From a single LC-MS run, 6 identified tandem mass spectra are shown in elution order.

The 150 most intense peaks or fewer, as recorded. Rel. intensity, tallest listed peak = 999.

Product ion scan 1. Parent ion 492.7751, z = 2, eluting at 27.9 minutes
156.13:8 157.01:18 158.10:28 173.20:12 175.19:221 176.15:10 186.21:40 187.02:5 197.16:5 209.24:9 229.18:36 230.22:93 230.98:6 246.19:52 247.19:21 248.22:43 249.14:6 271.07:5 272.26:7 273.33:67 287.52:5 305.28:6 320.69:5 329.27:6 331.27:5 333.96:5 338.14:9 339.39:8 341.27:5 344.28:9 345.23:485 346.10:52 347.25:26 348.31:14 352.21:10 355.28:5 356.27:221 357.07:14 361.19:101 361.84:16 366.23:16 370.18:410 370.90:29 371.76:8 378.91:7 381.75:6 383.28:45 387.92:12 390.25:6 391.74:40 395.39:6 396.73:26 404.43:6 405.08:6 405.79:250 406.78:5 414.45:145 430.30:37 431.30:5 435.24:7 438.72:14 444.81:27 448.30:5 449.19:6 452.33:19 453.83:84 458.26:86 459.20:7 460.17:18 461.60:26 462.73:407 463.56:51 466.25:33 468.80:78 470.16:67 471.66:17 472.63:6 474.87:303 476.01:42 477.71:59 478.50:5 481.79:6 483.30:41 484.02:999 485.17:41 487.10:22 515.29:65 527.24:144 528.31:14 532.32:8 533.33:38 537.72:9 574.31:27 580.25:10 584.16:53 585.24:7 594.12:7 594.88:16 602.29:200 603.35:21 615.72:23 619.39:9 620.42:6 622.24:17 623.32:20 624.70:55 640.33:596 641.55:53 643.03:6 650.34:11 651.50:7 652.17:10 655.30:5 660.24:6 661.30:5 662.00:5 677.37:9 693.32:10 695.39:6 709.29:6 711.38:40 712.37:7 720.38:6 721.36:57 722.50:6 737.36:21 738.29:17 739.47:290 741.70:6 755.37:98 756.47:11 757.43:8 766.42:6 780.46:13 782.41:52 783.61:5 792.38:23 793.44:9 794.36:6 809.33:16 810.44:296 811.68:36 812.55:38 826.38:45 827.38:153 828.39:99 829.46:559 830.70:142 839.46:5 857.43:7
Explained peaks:
ion	m/z
y1 +R	175.19
y2 +A	246.19
y3 +H	383.28
y4 +S	470.16
y5 +G	527.24
y6 +L	640.33
b1 +(tmt)-D	345.23
b2 +L	458.26
b3 +G	515.29
b4 +S	602.29
b5 +H	739.47
b5++	370.18
b6 +A	810.44
b6++	405.79
y1-NH3	158.10
y2-NH3	229.18
y6-NH3	623.32
b5-H2O	721.36
b6-H2O	792.38
a2	430.30
a4	574.31
a5	711.38
a6	782.41
precursor-H2O++	484.02
b2 13C	459.20
y5 13C	528.31
b4 13C	603.35
b5-H2O 13C	722.50
b6-H2O 13C	793.44
Best hit: (tmt)-DLGSHAR [near certain, 99%]
Precursor error: +0.5 ppm | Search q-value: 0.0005 | Precursor neutral mass: 983.536 Da | Residues the ladder does not order: none

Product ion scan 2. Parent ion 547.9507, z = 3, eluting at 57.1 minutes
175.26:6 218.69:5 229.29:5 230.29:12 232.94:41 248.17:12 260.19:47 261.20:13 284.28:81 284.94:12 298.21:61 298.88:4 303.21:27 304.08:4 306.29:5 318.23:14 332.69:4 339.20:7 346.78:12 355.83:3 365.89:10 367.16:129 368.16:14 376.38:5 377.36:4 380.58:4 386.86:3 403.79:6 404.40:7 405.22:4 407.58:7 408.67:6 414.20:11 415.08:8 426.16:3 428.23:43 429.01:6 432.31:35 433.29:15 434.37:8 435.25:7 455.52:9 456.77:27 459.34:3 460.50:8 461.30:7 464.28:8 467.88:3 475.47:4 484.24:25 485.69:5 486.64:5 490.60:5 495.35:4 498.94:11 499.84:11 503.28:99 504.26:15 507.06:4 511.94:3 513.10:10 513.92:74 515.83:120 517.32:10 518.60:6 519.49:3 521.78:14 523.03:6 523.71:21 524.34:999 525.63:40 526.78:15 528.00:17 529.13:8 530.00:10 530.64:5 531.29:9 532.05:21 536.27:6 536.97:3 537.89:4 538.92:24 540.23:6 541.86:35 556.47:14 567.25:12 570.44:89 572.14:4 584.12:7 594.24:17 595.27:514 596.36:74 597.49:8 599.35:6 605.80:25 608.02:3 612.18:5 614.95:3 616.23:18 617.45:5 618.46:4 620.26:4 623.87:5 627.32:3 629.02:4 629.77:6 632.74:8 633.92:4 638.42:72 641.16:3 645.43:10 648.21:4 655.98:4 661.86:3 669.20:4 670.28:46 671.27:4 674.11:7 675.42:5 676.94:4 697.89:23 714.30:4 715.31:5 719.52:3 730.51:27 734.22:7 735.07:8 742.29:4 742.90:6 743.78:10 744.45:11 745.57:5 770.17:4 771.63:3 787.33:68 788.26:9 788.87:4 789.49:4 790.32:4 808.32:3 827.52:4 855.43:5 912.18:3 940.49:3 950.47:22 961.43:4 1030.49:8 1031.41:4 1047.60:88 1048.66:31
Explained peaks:
ion	m/z
y2 +QR	303.21
y3 +E	432.31
y4 +A	503.28
y6 +NL	730.51
y7 +G	787.33
y8 +Y	950.47
y9 +P	1047.60
y9++	524.34
y11++ +PM	638.42
b1 +(tmt)-H	367.16
b2++ +P	232.94
b3 +M	595.27
b3++	298.21
b5++ +PY	428.23
b6++ +G	456.77
b7++ +N	513.92
b8++ +L	570.44
b9++ +A	605.80
b10++ +E	670.28
b1 13C	368.16
y4 13C	504.26
b3 13C	596.36
y7 13C	788.26
y9 13C	1048.66
Best hit: (tmt)-HPMPYGNLAEQR [near certain, 99%]
Precursor error: +0.4 ppm | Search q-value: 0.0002 | Precursor neutral mass: 1640.830 Da | Residues the ladder does not order: Q11-R12

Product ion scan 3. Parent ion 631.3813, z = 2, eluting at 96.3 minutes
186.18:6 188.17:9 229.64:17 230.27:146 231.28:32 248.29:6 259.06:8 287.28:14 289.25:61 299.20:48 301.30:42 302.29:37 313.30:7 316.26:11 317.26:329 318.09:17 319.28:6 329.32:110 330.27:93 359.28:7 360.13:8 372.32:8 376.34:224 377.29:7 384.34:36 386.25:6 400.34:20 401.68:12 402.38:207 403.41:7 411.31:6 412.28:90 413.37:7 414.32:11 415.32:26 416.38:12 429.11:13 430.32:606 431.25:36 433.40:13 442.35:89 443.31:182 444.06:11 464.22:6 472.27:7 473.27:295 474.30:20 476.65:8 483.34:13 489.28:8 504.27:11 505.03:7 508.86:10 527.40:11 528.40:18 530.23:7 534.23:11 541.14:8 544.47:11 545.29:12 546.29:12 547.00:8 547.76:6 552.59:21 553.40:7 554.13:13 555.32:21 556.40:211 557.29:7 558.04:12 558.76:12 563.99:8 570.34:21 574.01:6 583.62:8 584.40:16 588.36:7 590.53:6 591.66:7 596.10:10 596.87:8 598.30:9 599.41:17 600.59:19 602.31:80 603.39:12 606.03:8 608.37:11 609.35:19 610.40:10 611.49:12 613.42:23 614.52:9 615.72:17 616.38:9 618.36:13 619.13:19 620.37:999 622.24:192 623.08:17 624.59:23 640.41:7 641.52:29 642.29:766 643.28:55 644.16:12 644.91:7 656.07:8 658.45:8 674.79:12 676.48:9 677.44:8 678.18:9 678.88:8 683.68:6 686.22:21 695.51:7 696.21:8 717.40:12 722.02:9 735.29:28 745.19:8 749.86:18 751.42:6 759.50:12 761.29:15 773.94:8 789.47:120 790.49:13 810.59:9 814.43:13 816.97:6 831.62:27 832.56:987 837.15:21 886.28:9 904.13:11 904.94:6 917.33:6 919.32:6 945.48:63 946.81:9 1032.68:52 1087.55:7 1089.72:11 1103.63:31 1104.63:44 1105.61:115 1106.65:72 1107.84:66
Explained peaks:
ion	m/z
y1 +K(tmt)	376.34
y2 +P	473.27
y3 +F	620.37
y4 +D	735.29
y5 +P	832.56
y6 +I	945.48
b1 +(tmt)-S	317.26
b2 +I	430.32
b4 +PD	642.29
b5 +F	789.47
y3-H2O	602.31
b2-H2O	412.28
a1	289.25
a2	402.38
precursor-H2O++	622.24
y1 13C	377.29
b2-H2O 13C	413.37
b2 13C	431.25
y2 13C	474.30
y3-H2O 13C	603.39
b4 13C	643.28
b5 13C	790.49
Best hit: (tmt)-SIPDFPK(tmt) [near certain, 99%]
Precursor error: -0.3 ppm | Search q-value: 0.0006 | Precursor neutral mass: 1260.748 Da | Residues the ladder does not order: none

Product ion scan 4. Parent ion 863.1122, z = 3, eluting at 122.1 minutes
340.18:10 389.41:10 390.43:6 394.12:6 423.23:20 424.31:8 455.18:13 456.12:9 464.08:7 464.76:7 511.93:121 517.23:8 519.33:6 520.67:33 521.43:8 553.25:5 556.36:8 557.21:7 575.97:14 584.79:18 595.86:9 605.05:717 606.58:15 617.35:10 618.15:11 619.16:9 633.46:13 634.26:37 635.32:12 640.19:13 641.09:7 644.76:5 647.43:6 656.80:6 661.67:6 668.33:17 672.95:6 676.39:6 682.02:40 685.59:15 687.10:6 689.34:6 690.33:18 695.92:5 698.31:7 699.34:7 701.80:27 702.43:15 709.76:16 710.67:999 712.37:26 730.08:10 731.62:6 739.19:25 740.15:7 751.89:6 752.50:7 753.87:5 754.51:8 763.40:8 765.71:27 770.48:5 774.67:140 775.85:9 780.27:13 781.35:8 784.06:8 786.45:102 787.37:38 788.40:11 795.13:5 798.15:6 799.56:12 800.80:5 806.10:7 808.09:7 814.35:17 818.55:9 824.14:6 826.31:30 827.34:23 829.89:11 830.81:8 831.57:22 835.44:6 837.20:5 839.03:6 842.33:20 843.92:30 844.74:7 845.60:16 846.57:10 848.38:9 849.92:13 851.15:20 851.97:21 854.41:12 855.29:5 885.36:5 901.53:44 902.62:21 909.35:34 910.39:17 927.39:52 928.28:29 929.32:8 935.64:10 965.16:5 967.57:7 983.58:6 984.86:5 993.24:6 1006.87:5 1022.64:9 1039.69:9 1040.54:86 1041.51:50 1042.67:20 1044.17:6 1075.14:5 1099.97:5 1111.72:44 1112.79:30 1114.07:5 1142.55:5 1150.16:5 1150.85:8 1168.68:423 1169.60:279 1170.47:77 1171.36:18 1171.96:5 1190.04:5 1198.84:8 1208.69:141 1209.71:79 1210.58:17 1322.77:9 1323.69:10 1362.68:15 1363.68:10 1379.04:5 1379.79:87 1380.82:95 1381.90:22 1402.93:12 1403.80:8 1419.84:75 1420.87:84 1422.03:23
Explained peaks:
ion	m/z
y7	786.45
y10 +PID	1111.72
y11 +P	1208.69
y11++	605.05
y13 +PN	1419.84
y13++	710.67
y14++ +Q	774.67
b4	826.31
b5 +T	927.39
b6 +I	1040.54
b7 +Q	1168.68
b9 +PN	1379.79
b10++ +P	739.19
b12++ +PI	843.92
b5-H2O	909.35
b5-H2O 13C	910.39
b5 13C	928.28
b6 13C	1041.51
y10 13C	1112.79
b7 13C	1169.60
y11 13C	1209.71
Best hit: (tmt)-YC(cam)SWTIQPNPPIDPATQTIR [near certain, 99%]
Precursor error: +1.7 ppm | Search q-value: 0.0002 | Precursor neutral mass: 2586.315 Da | Residues the ladder does not order: Y1-W4, P8-N9, P11-I12, P14-R20

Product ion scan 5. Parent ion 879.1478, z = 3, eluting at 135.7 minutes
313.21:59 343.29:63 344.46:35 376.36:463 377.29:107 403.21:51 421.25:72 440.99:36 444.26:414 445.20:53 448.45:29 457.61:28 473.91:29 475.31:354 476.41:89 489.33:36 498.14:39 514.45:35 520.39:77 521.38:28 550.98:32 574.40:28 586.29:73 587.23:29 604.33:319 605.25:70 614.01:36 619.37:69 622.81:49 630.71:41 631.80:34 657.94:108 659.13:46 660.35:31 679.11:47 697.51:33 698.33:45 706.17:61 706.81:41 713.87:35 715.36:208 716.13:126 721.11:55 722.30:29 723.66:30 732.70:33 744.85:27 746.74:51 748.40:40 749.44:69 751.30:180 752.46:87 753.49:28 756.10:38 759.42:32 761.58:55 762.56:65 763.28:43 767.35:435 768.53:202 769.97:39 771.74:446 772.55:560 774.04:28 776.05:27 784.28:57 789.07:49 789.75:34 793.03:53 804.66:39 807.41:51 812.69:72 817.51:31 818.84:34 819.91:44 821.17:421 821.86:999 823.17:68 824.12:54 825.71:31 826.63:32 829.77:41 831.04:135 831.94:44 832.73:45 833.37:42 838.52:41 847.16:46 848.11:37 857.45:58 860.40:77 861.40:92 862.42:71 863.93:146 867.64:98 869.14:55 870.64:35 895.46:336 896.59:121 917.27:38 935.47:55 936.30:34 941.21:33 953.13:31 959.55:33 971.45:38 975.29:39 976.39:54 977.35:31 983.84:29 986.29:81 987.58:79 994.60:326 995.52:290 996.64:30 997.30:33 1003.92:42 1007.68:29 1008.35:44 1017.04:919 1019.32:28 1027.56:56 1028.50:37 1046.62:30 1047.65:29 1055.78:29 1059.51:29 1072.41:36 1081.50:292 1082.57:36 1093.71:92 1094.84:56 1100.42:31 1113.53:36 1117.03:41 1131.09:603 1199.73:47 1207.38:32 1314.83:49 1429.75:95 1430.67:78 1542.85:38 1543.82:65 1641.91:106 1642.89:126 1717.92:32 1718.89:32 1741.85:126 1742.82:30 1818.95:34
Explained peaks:
ion	m/z
y1 +K(tmt)	376.36
y2 +V	475.31
y3 +E	604.33
y4 +Y	767.35
y5 +Q	895.46
y6 +V	994.60
y7 +V	1093.71
b1 +(tmt)-I	343.29
b2 +T	444.26
b7	1027.56
b10++ +TDA	657.94
b11 +D	1429.75
b11++	715.36
b12 +L	1542.85
b12++	771.74
b13 +V	1641.91
b13++	821.86
b17++	1081.50
y3-H2O	586.29
y4-H2O	749.44
y1 13C	377.29
b2 13C	445.20
y2 13C	476.41
y3-H2O 13C	587.23
y3 13C	605.25
y4 13C	768.53
y5 13C	896.59
b7 13C	1028.50
y7 13C	1094.84
b11 13C	1430.67
b13 13C	1642.89
Best hit: (tmt)-ITPPIEM(ox)TDADLVVQYEVK(tmt) [near certain, 99%]
Precursor error: -0.6 ppm | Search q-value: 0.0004 | Precursor neutral mass: 2634.422 Da | Residues the ladder does not order: P3-M7, T8-A10

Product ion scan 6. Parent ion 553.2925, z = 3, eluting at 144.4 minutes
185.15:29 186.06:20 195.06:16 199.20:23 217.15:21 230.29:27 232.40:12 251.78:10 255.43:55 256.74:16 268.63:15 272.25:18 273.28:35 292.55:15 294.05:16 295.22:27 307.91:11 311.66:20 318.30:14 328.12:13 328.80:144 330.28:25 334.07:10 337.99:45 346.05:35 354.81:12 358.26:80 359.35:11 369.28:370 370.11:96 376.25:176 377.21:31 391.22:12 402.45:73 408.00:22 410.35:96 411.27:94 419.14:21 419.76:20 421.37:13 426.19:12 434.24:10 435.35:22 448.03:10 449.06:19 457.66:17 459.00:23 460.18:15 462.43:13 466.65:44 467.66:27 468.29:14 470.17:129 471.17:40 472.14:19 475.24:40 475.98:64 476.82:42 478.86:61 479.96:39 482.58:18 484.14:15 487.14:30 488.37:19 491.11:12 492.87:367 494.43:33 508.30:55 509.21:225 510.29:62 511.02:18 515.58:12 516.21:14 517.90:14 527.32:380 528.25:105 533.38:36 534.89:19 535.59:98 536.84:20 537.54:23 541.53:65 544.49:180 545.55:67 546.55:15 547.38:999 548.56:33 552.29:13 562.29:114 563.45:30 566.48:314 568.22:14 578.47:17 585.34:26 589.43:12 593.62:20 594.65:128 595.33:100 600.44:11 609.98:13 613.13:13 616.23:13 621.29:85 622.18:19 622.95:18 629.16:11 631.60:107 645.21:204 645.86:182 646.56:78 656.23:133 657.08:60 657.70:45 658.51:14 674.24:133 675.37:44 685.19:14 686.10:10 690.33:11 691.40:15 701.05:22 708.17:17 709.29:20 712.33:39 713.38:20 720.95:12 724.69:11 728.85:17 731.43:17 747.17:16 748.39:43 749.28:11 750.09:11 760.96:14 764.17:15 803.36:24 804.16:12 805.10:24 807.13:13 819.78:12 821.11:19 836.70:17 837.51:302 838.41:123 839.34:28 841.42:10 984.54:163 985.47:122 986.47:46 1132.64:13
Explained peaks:
ion	m/z
y3 +PPR	369.28
y3++	185.15
y4 +T	470.17
y5 +G	527.32
y6 +F	674.24
b2 +(tmt)-MF	508.30
b3 +I	621.29
b5 +SE	837.51
b6 +F	984.54
b6++	492.87
b7++ +F	566.48
b8++ +G	594.65
b9++ +T	645.21
y5-H2O	509.21
y6-H2O++	328.80
precursor-H2O+++	547.38
y3 13C	370.11
y4 13C	471.17
y5 13C	528.25
b3 13C	622.18
y6 13C	675.37
b5 13C	838.41
b6 13C	985.47
Best hit: (tmt)-MFISEFFGTPPR [near certain, 99%]
Precursor error: +1.2 ppm | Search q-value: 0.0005 | Precursor neutral mass: 1656.856 Da | Residues the ladder does not order: M1-F2, S4-E5, P10-R12

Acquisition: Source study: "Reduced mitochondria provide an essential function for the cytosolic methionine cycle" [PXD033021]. Species sampled: Paratrimastix pyriformis. Experimental condition: material: cells; tmt channels: differential centrifugation subcellular fractions (LOPIT). Peptides were produced with trypsin as the protease. Acquisition details: instrument Orbitrap Fusion, fragmentation CID. MS2 resolution: low (0.5 m/z tolerance).